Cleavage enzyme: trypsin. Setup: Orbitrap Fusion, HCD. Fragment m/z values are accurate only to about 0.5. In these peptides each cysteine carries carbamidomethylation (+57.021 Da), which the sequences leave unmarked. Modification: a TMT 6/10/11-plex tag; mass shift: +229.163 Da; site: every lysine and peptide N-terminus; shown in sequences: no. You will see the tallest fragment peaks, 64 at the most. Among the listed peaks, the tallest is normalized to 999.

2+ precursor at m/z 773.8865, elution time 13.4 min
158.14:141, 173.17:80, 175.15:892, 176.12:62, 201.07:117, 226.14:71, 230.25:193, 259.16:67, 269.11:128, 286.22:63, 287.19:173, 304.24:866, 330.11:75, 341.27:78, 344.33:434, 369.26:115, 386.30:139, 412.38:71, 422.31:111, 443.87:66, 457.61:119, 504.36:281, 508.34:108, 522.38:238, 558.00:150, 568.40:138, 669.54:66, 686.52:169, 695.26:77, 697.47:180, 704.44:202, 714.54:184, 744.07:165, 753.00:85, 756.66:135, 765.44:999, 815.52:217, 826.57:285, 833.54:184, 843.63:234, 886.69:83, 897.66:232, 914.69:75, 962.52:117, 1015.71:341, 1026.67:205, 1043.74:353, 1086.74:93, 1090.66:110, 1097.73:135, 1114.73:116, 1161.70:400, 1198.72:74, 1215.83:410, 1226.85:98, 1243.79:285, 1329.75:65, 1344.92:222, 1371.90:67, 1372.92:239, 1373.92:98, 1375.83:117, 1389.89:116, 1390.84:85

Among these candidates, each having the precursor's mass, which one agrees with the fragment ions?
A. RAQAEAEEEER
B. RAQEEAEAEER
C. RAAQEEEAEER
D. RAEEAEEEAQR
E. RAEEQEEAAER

It is B, RAQEEAEAEER. Counting the matched b and y ions gives 12 for A, 21 for B, 15 for C, 8 for D and 12 for E.

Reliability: 99%
Ion assignments:
- y1, 175.15
- y2-H2O, 286.22
- y2, 304.24
- b1, 386.30
- b2, 457.61
- y4, 504.36
- b8^2, 558.00
- b3-NH3, 568.40
- a4 or y6-H2O, 686.52
- b4-NH3, 697.47
- y6, 704.44
- b4, 714.54
- y7-H2O, 815.52
- b5-NH3, 826.57
- y7, 833.54
- b5, 843.63
- a6, 886.69
- b6-NH3, 897.66
- b6, 914.69
- y8, 962.52
- a7, 1015.71
- b7-NH3, 1026.67
- b7, 1043.74
- a8, 1086.74
- y9, 1090.66
- b8-NH3, 1097.73
- b8, 1114.73
- y10, 1161.70
- b9, 1243.79
- b10, 1372.92
- b10 13C, 1373.92